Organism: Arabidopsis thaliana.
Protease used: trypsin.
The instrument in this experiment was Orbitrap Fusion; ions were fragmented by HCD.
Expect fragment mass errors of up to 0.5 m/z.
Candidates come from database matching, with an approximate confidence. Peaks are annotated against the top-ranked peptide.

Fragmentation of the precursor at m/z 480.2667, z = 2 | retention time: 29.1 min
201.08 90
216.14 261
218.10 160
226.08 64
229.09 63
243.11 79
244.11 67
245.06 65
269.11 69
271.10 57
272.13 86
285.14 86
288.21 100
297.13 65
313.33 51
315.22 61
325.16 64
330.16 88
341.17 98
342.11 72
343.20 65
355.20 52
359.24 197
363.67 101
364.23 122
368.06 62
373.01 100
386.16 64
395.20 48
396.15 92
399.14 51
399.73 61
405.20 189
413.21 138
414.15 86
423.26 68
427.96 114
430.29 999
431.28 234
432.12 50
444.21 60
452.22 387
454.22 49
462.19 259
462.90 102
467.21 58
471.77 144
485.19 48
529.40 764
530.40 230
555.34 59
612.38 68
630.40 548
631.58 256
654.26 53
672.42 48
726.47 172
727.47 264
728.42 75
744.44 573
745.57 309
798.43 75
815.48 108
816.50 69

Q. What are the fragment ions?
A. 288.21 -> y2 | 359.24 -> y3 | 430.29 -> y4 | 529.40 -> y5 | 630.40 -> y6 | 744.44 -> y7 | 373.01 -> y7++ | 815.48 -> y8 | 216.14 -> b3 | 330.16 -> b4 | 672.42 -> b8 | 271.10 -> y2-NH3 | 341.17 -> y3-H2O | 612.38 -> y6-H2O | 726.47 -> y7-H2O | 727.47 -> y7-NH3 | 798.43 -> y8-NH3 | 413.21 -> b5-H2O | 654.26 -> b8-H2O | 530.40 -> y5 13C | 631.58 -> y6 13C | 728.42 -> y7-NH3 13C | 745.57 -> y7 13C | 816.50 -> y8 13C

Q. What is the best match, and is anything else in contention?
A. SGANTVAAIR [99%]

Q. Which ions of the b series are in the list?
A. b3, b4 and b8.

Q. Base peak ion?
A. The identity of the m/z 430.29 peak is y4: the last 4 residues (AAIR), charge 1+.

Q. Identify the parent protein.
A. Bifunctional L-3-cyanoalanine synthase/cysteine synthase C1, mitochondrial (CYSC1, Q9S757), residues 314 to 323 (not unique: other genes encoding it, 1).